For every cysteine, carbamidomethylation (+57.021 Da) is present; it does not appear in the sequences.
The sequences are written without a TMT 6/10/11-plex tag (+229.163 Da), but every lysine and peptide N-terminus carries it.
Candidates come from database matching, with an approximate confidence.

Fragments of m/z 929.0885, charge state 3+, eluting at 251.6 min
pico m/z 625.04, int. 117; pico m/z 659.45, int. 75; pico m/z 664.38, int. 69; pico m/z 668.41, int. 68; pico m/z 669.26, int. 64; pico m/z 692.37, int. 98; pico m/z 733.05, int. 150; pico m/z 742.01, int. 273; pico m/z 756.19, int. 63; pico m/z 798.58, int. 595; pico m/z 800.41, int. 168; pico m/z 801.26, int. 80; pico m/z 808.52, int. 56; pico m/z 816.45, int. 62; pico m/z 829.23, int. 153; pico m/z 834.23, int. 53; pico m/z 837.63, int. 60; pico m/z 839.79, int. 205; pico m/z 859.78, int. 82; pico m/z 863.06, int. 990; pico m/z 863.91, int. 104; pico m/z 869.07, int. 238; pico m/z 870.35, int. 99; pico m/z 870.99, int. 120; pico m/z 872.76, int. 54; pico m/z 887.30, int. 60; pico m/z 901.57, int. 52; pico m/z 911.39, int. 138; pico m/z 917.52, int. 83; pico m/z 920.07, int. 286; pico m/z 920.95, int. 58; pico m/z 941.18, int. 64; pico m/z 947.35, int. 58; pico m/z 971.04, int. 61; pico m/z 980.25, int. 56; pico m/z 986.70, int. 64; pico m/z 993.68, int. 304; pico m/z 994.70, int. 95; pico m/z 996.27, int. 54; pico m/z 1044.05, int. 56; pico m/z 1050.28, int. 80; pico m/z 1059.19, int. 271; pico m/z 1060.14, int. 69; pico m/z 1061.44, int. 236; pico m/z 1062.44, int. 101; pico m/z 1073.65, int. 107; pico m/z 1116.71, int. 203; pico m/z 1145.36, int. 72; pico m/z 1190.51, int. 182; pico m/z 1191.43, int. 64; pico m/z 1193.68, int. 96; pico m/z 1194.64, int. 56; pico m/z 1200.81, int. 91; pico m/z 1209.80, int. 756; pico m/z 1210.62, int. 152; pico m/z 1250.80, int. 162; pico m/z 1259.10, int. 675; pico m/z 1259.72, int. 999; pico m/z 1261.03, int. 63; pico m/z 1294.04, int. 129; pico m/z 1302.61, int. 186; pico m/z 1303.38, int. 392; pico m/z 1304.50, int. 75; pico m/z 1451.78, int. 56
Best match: LHPDPGTWDSFLENFMDGEVSY
Assignment confidence: 99%
Alternatives: nothing close
Chemical formula: C124[13C]4H178N27[15N]O40S
Calculated mass: 2784.2580 Da
Error: -5.2 ppm
Bonds covered: 13 of 21
Protein: Sulfotransferase 1A1 (Sult1a1, P17988)
Protein positions: 144-165
Taxon: Rattus norvegicus
Specificity: one end was not made by the enzyme
Residues the ladder does not order: L1-D4, P5-D9, G18-E19
Ions assigned: b9^2+ 625.04, a4 664.38, b10^2+ 668.41, b4 692.37, b11-H2O^2+ 733.05, b11^2+ 742.01, b12^2+ 798.58, y7 800.41, y7 iso1 801.26, b13^2+ 863.06, b14^2+ 920.07, b15^2+ 993.68, b16-H2O^2+ 1050.28, b16^2+ 1059.19, y9 1061.44, y9 iso1 1062.44, b17^2+ 1116.71, y10 1190.51, y10 iso1 1191.43, b19-H2O^2+ 1200.81, b19^2+ 1209.80, b20^2+ 1259.10, b21^2+ 1302.61

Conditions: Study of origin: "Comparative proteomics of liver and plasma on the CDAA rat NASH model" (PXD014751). Sample organism: Rattus norvegicus. Sample details: strain: Han Wistar (RjHan:WI); time: 12 weeks on diet; diet: CDAA and CSAA animals mixed in one TMT plex. Protein cleavage by trypsin. Acquisition: CID on Orbitrap Fusion Lumos. Fragments were measured at unit resolution, so match them within 0.5 m/z.